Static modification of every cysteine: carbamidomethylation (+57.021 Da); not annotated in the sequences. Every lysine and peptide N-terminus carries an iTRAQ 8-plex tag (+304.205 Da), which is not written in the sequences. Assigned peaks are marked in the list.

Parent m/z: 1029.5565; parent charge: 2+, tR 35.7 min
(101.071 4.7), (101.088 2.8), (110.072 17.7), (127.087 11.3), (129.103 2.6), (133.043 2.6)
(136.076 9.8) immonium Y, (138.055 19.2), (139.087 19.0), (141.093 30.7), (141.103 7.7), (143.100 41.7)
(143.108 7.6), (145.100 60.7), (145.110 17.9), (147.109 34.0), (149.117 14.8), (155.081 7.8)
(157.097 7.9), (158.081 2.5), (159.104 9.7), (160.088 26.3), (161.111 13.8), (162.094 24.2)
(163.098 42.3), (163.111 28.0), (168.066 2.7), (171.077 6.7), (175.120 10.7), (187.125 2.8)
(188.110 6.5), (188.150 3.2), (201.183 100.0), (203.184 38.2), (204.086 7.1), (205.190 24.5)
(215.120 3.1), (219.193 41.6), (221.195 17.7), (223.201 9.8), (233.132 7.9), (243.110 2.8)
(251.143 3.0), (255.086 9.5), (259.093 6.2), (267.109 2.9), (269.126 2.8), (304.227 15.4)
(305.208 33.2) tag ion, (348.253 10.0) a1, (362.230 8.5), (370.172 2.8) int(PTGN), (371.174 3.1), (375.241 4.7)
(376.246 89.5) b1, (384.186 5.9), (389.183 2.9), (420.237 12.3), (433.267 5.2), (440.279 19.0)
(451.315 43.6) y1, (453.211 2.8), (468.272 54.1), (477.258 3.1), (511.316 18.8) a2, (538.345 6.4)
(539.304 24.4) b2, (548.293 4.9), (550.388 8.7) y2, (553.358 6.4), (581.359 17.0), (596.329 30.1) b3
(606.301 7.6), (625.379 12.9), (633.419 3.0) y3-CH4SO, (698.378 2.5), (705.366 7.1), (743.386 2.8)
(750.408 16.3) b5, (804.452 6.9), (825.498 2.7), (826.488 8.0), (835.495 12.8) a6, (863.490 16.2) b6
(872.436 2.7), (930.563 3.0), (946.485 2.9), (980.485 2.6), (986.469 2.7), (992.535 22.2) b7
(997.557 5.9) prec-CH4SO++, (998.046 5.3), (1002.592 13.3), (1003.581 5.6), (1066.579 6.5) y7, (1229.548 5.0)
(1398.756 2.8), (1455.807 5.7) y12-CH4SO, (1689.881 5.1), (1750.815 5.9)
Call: AYGPGIEPTGNM(ox)VK (confident)
Modifications: oxidation on M12
Chemical formula: C77[13C]14H148N22[15N]2O27S
Mass error: -4.5 ppm
Backbone bonds with an ion: 8 of 13
Protein: Filamin-A (FLNA, P21333)
Organism: Homo sapiens
Precursor neutral mass: 2057.098 Da
Residues whose order the peaks leave open: P4-G5, P8-M12

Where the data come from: The sample material stems from Homo sapiens. Sample details: material: uterosacral ligament connective tissue. Digest: trypsin. Recorded on Q Exactive.